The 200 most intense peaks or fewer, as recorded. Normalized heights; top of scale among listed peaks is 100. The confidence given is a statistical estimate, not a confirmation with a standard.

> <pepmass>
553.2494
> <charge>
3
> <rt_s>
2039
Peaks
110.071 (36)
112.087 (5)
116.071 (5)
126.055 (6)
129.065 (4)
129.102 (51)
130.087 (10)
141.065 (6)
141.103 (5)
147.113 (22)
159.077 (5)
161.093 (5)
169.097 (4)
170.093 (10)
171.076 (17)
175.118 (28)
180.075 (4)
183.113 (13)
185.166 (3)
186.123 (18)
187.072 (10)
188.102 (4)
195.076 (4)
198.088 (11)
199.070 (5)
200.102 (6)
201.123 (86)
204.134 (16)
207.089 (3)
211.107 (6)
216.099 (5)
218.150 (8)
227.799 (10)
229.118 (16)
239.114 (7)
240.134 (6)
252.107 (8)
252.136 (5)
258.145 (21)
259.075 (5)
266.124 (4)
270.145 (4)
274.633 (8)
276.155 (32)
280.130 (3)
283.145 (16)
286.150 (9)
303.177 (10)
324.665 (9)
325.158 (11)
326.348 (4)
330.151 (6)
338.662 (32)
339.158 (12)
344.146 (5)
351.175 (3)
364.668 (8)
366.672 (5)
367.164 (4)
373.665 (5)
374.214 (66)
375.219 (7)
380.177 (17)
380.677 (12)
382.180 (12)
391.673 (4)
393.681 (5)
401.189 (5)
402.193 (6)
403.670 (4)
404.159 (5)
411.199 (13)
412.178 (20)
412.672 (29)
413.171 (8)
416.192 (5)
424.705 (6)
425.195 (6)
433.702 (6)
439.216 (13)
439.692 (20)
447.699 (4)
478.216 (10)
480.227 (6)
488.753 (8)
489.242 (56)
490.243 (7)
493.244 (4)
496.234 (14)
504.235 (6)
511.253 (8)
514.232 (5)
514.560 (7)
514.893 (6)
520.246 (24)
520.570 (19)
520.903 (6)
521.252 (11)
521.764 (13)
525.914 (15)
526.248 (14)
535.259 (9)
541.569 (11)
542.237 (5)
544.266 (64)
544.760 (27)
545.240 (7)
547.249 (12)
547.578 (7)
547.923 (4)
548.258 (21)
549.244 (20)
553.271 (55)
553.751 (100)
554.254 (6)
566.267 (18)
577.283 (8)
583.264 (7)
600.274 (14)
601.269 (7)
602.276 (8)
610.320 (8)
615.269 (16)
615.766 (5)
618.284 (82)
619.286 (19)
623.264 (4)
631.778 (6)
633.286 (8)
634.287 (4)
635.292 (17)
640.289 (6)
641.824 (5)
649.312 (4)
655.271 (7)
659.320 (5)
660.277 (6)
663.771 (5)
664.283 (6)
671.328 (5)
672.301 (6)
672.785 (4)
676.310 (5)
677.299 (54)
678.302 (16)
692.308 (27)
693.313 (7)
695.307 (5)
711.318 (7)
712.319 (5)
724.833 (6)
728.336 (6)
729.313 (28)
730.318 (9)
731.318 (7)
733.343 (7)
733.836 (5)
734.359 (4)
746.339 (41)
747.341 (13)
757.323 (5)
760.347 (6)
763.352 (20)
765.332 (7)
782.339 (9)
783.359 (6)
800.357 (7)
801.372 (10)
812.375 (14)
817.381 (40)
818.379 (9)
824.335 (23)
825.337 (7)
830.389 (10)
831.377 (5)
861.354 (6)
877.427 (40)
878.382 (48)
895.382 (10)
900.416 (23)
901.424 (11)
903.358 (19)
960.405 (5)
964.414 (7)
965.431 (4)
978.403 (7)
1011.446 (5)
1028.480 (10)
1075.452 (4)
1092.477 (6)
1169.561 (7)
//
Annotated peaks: 175.118: y1 | 303.177: y2 | 374.214: y3 | 489.242: y4 | 618.284: y5 | 746.339: y6 | 817.381: y7 | 964.414: y8 | 1092.477: y9 | 615.269: y10++ | 216.099: b2 | 566.267: b5 | 286.150: y2-NH3 | 600.274: y5-H2O | 728.336: y6-H2O | 729.313: y6-NH3 | 364.668: y6-H2O++ | 800.357: y7-NH3 | 900.416: y8-CH4SO | 1028.480: y9-CH4SO | 1075.452: y9-NH3 | 663.771: y11-NH3++ | 198.088: b2-H2O | 199.070: b2-NH3 | 411.199: b4-H2O | 412.178: b4-NH3 | 548.258: b5-H2O | 549.244: b5-NH3 | 274.633: b5-H2O++ | 676.310: b6-H2O | 677.299: b6-NH3 | 338.662: b6-H2O++ | 824.335: b7-NH3 | 412.672: b7-NH3++ | 447.699: b8-H2O++ | 188.102: a2 | 547.249: p-H2O+++ | 159.077: int DA-CO | 187.072: int DA | 200.102: int AQ | 252.107: int NH | 266.124: int HQ | 351.175: int VNH | 110.071: imm H | 112.087: imm R-NH3 | 375.219: y3 isotope | 413.171: b7-NH3++ isotope | 490.243: y4 isotope | 547.578: p-H2O+++ isotope | 615.766: y10++ isotope | 619.286: y5 isotope | 678.302: b6-NH3 isotope | 730.318: y6-NH3 isotope | 731.318: y6-NH3 2nd isotope | 747.341: y6 isotope | 818.379: y7 isotope | 825.337: b7-NH3 isotope | 901.424: y8-CH4SO isotope
Rank 1: QSVNHQM[Oxidation]AQEDAQR [secure]
Monoisotopic mass: 1656.7274 Da
Intensity explained: 38%
Protein match: Annexin A7 (Anxa7, Q07076)
Protein's organism: Mus musculus
Observed mass: 1656.726 Da
Apparently also in the isolation window: DLDQC[Carbamidomethyl]RDGK (2+), giving 147.113: y1 | 204.134: y2 | 229.118: b2 | 344.146: b3 | 635.292: y5 | 763.352: y6 | 878.382: y7 | 903.358: b7

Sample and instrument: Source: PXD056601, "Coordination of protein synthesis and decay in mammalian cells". The analysed material came from Mus musculus. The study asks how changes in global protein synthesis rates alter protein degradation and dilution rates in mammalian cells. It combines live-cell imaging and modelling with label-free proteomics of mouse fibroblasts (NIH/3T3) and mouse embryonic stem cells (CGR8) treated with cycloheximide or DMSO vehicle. The enzyme used for digestion was trypsin. Acquired on Orbitrap Exploris 480 with HCD.